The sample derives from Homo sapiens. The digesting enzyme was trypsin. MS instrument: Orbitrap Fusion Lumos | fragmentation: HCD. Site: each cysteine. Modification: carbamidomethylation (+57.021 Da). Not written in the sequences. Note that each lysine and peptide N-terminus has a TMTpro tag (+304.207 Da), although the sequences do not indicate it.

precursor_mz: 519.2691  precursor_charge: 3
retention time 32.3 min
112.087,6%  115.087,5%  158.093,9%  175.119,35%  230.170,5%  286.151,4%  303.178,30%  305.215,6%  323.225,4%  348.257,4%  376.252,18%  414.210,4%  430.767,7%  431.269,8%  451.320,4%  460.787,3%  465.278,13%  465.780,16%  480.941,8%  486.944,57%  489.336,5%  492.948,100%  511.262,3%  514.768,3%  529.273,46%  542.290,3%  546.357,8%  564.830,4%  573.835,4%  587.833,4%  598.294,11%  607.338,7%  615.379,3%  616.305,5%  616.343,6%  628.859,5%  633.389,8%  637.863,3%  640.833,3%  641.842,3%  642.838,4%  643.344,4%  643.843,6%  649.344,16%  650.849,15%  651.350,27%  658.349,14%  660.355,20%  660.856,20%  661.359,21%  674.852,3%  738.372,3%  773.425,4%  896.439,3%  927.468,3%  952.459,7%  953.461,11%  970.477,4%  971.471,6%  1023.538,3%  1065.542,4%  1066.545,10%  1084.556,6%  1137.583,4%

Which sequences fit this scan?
{"ALGSARS[Phospho]PEGAR": "high"}

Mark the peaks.
112.087  immonium R-NH3
158.093  y1-NH3
175.119  y1
286.151  y3-NH3
303.178  y3
305.215  intact tag
348.257  a1
376.252  b1
414.210  y4-H2O
430.767  b6^2
465.278  b7-H3PO4^2
489.336  b2
511.262  y5-H2O
529.273  y5
546.357  b3
598.294  y6-H3PO4
615.379  b4-H2O
633.389  b4

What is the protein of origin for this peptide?
G protein-regulated inducer of neurite outgrowth 1 (GPRIN1, Q7Z2K8), residues 731 to 742.

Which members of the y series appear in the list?
y1, y3 and y5.

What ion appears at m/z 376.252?
It is b1 at m/z 376.252: the first residue (A), charge 1+.